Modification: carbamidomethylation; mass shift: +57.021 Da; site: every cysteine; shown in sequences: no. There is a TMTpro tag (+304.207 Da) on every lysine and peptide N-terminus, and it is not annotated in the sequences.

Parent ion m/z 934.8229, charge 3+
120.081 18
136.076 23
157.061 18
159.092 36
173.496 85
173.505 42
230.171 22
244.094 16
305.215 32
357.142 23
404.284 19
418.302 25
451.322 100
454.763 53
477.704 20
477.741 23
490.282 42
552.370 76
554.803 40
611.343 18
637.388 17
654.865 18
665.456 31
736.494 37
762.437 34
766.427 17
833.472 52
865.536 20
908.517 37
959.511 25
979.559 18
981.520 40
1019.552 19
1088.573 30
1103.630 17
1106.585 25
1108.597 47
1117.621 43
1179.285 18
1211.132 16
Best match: IQSEAWSLVDSSENSEAITK, probability 90%
Modifications: only the fixed ones
Precursor error: -4.0 ppm
Bonds covered: 10 of 19
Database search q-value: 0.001
Protein's organism: Mus musculus
Measured neutral mass: 2801.447 Da
Residues the ladder does not order: Q2-E4, L8-S15
Annotated peaks: 451.32 = y1+ | 552.37 = y2+ | 665.46 = y3+ | 736.49 = y4+ | 865.54 = y5+ | 418.30 = b1+ | 762.44 = b4+ | 833.47 = b5+ | 1019.55 = b6+ | 1106.59 = b7+ | 1088.57 = b7-H2O+ | 159.09 = Imm-W | 305.22 = intact tag
Another precursor seems to contribute: VVYGGGAAEISCALAVSQEADK [z=3] - 637.39 = y3+ | 766.43 = y4+ | 908.52 = b7+ | 979.56 = b8+ | 981.52 = y6+ | 1108.60 = b9+

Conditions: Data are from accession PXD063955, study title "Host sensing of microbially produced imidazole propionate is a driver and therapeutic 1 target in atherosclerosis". The sample was taken from Mus musculus. The proteins underwent trypsin digestion. MS instrument: Orbitrap Fusion | fragmentation: HCD.